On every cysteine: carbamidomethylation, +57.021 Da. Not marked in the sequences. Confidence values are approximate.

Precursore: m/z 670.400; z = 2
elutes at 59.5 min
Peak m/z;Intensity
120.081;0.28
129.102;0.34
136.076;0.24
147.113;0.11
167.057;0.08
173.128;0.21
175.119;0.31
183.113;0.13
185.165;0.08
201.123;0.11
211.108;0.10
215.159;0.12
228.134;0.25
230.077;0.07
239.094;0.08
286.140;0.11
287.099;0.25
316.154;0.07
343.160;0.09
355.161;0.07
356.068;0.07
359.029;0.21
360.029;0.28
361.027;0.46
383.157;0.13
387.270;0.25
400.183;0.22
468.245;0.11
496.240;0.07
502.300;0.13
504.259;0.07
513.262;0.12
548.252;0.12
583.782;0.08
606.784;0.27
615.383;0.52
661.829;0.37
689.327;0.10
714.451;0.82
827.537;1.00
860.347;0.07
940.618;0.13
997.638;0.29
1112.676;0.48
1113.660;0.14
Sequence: LNDGLLVIDLVR
Conf.: confident, 99%
PTMs: none
Calculated mass: 1338.7871 Da
Intensity explained: 56%
Bonds covered: 9 of 11
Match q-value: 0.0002
Annotation: 175.119 [y1+]; 211.108 [b2-NH3+]; 228.134 [b2+]; 230.077 [internal-ND]; 286.140 [internal-DGL]; 287.099 [internal-NDG]; 343.160 [b3+]; 383.157 [b4-NH3+]; 387.270 [y3+]; 400.183 [b4+]; 496.240 [b5-NH3+]; 502.300 [y4+]; 513.262 [b5+]; 615.383 [y5+]; 714.451 [y6+]; 827.537 [y7+]; 940.618 [y8+]; 997.638 [y9+]; 1112.676 [y10+]

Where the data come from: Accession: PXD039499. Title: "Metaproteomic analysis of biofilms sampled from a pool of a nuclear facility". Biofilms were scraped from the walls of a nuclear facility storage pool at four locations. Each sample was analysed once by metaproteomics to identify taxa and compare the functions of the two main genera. Recorded for this sample: organism: biofilm bacterial community (Sphingomonas, Caulobacter, Acidovorax); material: biofilm scraped from pool wall; setting: storage pool for radioactive materials in a nuclear facility. Enzyme: trypsin. Instrument: Q Exactive HF.